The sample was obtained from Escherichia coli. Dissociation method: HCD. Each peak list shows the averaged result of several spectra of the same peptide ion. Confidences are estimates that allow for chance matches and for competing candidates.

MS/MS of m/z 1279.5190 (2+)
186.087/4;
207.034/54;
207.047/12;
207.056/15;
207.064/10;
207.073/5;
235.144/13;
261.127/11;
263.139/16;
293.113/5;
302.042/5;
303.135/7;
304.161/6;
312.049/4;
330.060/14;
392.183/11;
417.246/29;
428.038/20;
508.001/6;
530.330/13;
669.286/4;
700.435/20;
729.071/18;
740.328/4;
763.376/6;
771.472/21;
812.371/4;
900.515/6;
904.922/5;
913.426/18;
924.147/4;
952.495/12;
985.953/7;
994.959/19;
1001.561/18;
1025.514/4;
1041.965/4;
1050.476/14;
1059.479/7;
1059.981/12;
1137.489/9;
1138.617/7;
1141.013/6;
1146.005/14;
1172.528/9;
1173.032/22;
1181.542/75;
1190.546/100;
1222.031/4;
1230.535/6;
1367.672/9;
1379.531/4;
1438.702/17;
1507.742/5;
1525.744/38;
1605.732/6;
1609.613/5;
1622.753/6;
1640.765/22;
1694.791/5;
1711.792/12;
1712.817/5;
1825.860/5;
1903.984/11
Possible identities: {"VYEY[Phospho]NADSAS[Phospho]C[Carbamidomethyl]HTEAGLILER": 0.85, "VY[Phospho]EYNADSAS[Phospho]C[Carbamidomethyl]HTEAGLILER": 0.15}
Calculated mass: 2557.0234 Da | Matched intensity: 34% | From protein: Bifunctional glutathionylspermidine synthetase/amidase (gss, P0AES0) | Position in protein: 328-348 | Stretches of unproven order: V1-Y2, Y4-C11, G16-L17, E20-R21
What each peak is (first sequence): y14-H3PO4 at 1525.74, y3 at 417.25, y15-H3PO4 at 1640.77, y7 at 771.47, y6 at 700.44, y9 at 1001.56, y17-H3PO4++ at 913.43, y13-H3PO4 at 1438.70, b2 at 263.14, a2 at 235.14, y4 at 530.33, y16-H3PO4 at 1711.79, b3 at 392.18, y12-H3PO4 at 1367.67, y10 at 1138.62, y14-H3PO4++ at 763.38, y2 at 304.16, y8 at 900.52, prec-H3PO4++ at 1230.54, y17-H3PO4 at 1825.86, y16-H3PO4 isotope at 1712.82